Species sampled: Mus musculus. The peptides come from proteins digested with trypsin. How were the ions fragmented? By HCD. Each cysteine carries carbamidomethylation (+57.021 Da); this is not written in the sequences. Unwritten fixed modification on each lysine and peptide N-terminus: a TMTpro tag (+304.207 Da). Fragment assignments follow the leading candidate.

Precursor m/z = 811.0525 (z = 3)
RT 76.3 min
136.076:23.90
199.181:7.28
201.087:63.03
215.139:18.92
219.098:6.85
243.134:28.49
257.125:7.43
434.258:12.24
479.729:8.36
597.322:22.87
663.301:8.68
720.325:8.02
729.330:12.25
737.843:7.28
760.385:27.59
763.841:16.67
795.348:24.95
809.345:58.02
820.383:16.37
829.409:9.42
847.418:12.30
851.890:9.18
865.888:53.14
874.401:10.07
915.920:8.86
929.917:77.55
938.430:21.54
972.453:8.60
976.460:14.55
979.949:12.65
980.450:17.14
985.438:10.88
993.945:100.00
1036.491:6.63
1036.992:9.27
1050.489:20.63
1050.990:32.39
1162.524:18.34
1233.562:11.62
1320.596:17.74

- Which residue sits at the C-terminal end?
  A = alanine.

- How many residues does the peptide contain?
  It has 18 residues.

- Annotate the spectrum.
  y2 +EA at 219.098 | b1 +E at 434.258 | b2 +Y at 597.322 | b3 +Y at 760.385 | b4 +S at 847.418 | b5 +E at 976.460 | b7 +AD at 1162.524 | b8 +A at 1233.562 | b9 +S at 1320.596 | b10++ +H at 729.330 | b11++ +C at 809.345 | b12++ +I at 865.888 | b13++ +Q at 929.917 | b14++ +Q at 993.945 | b15++ +I at 1050.489 | y2-H2O at 201.087 | b4-H2O at 829.409 | b10-H2O++ at 720.325 | b14-NH3++ at 985.438 | LE-CO internal at 215.139 | LE internal at 243.134 | QQ internal at 257.125 | Y immonium at 136.076 | b15++ isotope at 1050.990

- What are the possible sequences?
  EYYSEADASHCIQQILEA, near certain

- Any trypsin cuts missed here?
  None present.

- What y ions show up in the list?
  y2.